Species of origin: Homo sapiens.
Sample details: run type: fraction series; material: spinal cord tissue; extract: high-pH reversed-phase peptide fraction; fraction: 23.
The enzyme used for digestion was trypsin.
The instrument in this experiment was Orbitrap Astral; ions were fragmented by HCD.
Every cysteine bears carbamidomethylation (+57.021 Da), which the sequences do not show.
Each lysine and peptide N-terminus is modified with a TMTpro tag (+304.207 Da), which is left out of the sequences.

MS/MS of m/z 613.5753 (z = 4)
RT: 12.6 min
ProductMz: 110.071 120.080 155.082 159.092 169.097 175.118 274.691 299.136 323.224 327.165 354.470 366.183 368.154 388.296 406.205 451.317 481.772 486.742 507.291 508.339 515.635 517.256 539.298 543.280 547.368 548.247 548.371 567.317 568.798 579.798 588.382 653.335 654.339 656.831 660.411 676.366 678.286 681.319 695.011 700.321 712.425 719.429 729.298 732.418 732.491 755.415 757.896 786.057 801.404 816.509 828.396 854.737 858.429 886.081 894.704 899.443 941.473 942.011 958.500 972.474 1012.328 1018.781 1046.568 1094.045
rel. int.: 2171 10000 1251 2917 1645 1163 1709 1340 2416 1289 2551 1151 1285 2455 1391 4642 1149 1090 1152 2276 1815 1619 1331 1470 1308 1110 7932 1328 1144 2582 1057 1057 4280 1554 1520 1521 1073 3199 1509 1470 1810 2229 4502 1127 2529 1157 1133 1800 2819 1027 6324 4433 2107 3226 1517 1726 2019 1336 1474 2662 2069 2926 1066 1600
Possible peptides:
1. FDSFGNLSSASAIMGNPK - 90%
Elemental formula: C96[13C]14H173N23[15N]4O33S
Calculated monoisotopic mass: 2450.2761 Da
Precursor mass error: -1.6 ppm
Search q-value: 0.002
Precursor neutral mass: 2450.272 Da
Termini: one end was not made by the enzyme
Order taken from the database: F1-D2, L7-M14, G15-N16
Annotated peaks: Imm-F = 120.080 | y2++ = 274.691 | y1+ = 451.317 | y2+ = 548.371 | b2+ = 567.317 | b3+ = 654.339 | y4+ = 719.429 | b4+ = 801.404 | b5+ = 858.429 | b6+ = 972.474